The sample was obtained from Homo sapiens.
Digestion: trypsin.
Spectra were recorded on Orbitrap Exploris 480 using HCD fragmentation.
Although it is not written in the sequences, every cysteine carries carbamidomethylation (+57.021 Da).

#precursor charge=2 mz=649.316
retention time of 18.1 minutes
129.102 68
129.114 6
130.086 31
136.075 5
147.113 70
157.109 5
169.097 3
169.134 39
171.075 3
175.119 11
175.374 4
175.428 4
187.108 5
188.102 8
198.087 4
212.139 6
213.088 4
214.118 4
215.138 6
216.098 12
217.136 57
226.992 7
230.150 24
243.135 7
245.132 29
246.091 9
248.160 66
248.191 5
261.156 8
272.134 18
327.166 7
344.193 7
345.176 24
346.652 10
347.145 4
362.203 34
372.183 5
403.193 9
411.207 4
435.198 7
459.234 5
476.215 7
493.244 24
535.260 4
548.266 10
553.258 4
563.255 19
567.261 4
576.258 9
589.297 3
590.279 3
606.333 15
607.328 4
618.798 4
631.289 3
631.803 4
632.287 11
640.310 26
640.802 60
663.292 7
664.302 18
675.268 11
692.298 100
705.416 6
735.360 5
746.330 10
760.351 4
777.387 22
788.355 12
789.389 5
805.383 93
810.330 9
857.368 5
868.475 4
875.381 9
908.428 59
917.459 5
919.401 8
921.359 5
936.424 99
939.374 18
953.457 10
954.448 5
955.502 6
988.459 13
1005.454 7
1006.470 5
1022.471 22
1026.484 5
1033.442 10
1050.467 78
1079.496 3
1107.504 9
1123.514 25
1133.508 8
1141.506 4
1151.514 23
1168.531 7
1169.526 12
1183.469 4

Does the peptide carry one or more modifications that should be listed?
No modifications to list.

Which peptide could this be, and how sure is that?
RDYQELMNTK
Confidence: firm, 99%
Runners-up: nothing close

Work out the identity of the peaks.
147.113 y1
248.160 y2
362.203 y3
493.244 y4
606.333 y5
735.360 y6
1026.484 y8
1141.506 y9
272.134 b2
435.198 b3
563.255 b4
692.298 b5
346.652 b5^2
805.383 b6
403.193 b6^2
936.424 b7
1050.467 b8
1151.514 b9
576.258 b9^2
129.102 y1-18
130.086 y1-17
230.150 y2-18
344.193 y3-18
345.176 y3-17
476.215 y4-17
589.297 y5-17
1123.514 y9-18
675.268 b5-17
788.355 b6-17
919.401 b7-17
1033.442 b8-17
1133.508 b9-18
567.261 b9-18^2
129.114 a1
535.260 a4
664.302 a5
777.387 a6
908.428 a7
1022.471 a8
640.310 prec-18^2
640.802 prec-17^2
188.102 internal NT-28
198.087 internal NT-18
215.138 internal EL-28
216.098 internal NT
217.136 internal LM-28
243.135 internal EL
245.132 internal LM
246.091 internal MN
136.075 imm(Y)